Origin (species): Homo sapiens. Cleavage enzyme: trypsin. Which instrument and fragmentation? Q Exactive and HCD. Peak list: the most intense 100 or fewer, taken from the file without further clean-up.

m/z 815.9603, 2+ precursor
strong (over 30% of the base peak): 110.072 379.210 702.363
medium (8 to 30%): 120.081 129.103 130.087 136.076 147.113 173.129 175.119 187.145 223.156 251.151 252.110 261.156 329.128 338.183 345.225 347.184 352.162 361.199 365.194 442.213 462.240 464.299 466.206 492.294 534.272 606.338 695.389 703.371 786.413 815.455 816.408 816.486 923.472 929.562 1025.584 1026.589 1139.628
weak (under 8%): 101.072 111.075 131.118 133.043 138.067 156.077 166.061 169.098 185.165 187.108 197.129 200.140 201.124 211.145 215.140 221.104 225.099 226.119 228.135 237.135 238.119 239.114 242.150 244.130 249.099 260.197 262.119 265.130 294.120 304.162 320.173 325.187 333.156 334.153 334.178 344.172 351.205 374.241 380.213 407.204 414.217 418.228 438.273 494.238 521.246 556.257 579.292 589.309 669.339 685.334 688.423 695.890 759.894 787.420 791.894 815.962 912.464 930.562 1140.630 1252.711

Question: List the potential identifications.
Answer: {"LQHINPLLPAC(cam)LNK": "99%"}

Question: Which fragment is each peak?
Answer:
110.07 → imm H
379.21 → b(3)+
702.36 → y(6)+
1025.58 → y(9)+
251.15 → internal HI
223.16 → internal HI-CO
703.37 → y(6)+ M+1
129.10 → y(1)-H2O+
1139.63 → y(10)+
365.19 → internal HIN
492.29 → b(4)+
606.34 → b(5)+
261.16 → y(2)+
147.11 → y(1)+
329.13 → internal PAC(cam)
361.20 → b(3)-H2O+
929.56 → b(8)+
442.21 → internal LPAC(cam)
534.27 → y(4)+
1026.59 → y(9)+ M+1
130.09 → y(1)-NH3+
695.39 → y(12)++
464.30 → a(4)+
1140.63 → y(10)+ M+1
380.21 → b(3)+ M+1
695.89 → y(12)++ M+1
242.15 → b(2)+
325.19 → internal INP
374.24 → y(3)+
228.14 → internal IN
685.33 → y(6)-NH3+
438.27 → internal INPL
556.26 → internal PAC(cam)LN
1252.71 → y(11)+
930.56 → b(8)+ M+1
815.96 → prec++
101.07 → imm Q
200.14 → internal IN-CO
133.04 → imm C(cam)
211.15 → internal PL
244.13 → y(2)-NH3+
111.08 → imm H M+1
169.10 → internal PA
589.31 → b(5)-NH3+

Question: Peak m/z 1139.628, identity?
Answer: Ion: y(10)+. m/z: 1139.628. Corresponds to the last 10 residues (NPLLPACLNK), charge 1+.

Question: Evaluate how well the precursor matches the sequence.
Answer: Theory gives m/z 815.9585; the error is then +2.2 ppm.

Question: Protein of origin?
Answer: Mini-chromosome maintenance complex-binding protein (MCMBP, Q9BTE3), residues 315 to 328.